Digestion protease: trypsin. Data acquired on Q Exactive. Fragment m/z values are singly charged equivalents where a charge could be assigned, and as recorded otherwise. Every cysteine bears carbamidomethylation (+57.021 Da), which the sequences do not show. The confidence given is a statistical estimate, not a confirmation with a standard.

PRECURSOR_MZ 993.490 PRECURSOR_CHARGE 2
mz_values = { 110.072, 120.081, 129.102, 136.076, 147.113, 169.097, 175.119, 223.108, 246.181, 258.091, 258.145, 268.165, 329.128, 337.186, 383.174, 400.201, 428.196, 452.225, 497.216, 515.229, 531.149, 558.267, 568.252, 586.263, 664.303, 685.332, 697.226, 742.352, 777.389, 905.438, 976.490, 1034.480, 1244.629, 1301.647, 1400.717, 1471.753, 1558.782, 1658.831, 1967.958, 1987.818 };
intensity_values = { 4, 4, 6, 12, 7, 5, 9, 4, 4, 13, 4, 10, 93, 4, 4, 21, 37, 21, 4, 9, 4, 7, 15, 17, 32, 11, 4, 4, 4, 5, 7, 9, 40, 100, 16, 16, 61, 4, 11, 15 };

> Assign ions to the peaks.
mz,ion
175.119,y1+ +R
452.225,y3+ +YN
664.303,y5+ +PD
777.389,y6+ +L
1034.480,y8+ +EQ
1244.629,y10+ +PI
1301.647,y11+ +G
1400.717,y12+ +V
1471.753,y13+ +A
1558.782,y14+ +S
258.091,b2+ +CP
329.128,b3+ +A
428.196,b4+ +V
515.229,b5+ +S
586.263,b6+ +A
685.332,b7+ +V
742.352,b8+ +G
497.216,b5-H2O+
568.252,b6-H2O+
400.201,a4+
558.267,a6+
169.097,int PA
258.145,int AVS
268.165,int PAV
136.076,imm(Y)

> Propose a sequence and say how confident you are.
CPAVSAVGPIEQLPDYNR
Confidence: 99%
Not ruled out: none

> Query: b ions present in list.
b2, b3, b4, b5, b6, b7 and b8.

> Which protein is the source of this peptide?
Mitochondrial-processing peptidase subunit beta (uqcrc1, Q6PBH6), residues 447 to 464.